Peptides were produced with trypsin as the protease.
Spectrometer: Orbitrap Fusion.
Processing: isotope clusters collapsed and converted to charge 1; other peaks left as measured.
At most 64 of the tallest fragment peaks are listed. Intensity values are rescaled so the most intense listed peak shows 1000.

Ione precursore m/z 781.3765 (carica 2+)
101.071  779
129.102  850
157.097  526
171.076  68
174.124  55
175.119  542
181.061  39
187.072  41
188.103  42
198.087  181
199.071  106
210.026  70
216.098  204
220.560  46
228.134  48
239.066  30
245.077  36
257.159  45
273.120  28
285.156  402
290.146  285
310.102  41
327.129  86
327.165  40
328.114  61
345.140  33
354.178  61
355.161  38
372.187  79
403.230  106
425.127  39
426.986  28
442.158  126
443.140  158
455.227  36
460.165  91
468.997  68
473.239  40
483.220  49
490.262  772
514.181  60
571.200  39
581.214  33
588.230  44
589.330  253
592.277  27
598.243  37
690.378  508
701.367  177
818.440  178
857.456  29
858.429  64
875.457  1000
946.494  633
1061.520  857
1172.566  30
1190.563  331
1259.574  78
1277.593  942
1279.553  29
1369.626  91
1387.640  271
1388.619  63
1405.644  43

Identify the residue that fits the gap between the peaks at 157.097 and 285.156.
A difference of 128.059 is observed; it matches glutamine (Q), residue mass 128.059.

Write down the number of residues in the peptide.
It has 15 residues.

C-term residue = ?
Arginine, written R.

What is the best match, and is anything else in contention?
1) GVQSEDAGQTVSIDR | very strong, 99%

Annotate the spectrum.
ion	m/z
y1	175.12
y2	290.15
y3	403.23
y4	490.26
y5	589.33
y6	690.38
y7	818.44
y8	875.46
y9	946.49
y10	1061.52
y11	1190.56
y12	1277.59
y13	1405.64
b2	157.10
b3	285.16
b4	372.19
b14	1387.64
y2-NH3	273.12
y4-NH3	473.24
y8-NH3	858.43
y12-H2O	1259.57
y13-NH3	1388.62
b4-H2O	354.18
b4-NH3	355.16
b5-H2O	483.22
b6-H2O	598.24
b14-H2O	1369.63
a2	129.10
a3	257.16
internal DA	187.07
internal QS-CO	188.10
internal QS-H2O	198.09
internal QS	216.10
internal VQ	228.13
internal ED	245.08
internal QSE-H2O	327.13
internal QSE	345.14
internal QSED	460.17
Q immonium	101.07

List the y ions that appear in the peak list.
y1, y2, y3, y4, y5, y6, y7, y8, y9, y10, y11, y12 and y13.

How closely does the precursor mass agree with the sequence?
From the calculated m/z, 781.3763, an error of +0.3 ppm follows.

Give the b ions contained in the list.
b2, b3, b4 and b14.

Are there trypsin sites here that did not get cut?
No, none.